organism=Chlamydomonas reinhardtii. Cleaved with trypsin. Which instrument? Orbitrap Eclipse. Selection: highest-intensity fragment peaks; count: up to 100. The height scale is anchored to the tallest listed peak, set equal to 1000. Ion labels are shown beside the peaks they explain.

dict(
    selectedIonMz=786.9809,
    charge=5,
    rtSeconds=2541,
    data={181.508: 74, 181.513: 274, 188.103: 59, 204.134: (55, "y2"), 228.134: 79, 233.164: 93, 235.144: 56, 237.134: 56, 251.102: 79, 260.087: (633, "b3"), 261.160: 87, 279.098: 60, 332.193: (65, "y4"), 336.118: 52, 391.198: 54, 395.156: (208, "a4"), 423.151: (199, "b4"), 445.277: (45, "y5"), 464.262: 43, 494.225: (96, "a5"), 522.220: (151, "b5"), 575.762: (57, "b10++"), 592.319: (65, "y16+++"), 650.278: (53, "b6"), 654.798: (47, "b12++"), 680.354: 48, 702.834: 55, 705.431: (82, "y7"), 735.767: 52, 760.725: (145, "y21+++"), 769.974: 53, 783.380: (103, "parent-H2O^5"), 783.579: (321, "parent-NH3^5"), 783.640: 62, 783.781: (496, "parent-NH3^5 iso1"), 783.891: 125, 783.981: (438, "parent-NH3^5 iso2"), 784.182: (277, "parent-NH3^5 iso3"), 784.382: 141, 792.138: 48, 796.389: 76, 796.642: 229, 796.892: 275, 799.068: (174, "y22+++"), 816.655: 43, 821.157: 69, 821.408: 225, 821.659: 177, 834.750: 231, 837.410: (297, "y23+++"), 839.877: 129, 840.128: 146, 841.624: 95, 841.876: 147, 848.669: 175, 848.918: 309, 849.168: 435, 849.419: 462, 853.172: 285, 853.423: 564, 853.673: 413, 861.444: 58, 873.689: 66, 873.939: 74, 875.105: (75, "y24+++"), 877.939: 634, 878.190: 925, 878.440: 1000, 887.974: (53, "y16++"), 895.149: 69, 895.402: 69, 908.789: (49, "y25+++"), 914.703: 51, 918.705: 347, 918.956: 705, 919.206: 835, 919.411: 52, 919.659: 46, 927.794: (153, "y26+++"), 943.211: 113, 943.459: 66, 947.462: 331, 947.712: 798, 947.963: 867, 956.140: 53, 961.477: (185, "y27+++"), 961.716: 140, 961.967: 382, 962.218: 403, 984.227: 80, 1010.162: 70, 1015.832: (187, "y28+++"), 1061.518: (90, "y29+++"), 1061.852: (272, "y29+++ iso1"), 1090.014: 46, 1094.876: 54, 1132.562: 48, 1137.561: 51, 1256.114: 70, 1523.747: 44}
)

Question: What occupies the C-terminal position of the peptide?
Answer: Lysine (K)

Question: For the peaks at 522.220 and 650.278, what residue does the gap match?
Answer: The gap amounts to 128.058; the matching residue is glutamine (Q) at residue mass 128.059.

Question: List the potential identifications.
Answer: SGDYVQVHYTGTLDDGSVFDSSREREPLDFIIGAGK [very high, 99%]

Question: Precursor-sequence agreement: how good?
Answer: m/z calculated: 786.9814. Resulting error: -0.7 ppm.

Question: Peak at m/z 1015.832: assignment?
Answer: For m/z 1015.832, the assignment is y28+++: the last 28 residues (YTGTLDDGSVFDSSREREPLDFIIGAGK), charge 3+.

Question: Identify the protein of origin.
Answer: peptidylprolyl isomerase (CHLRE_01g012150v5, A0A2K3E5I4), residues 35 to 70.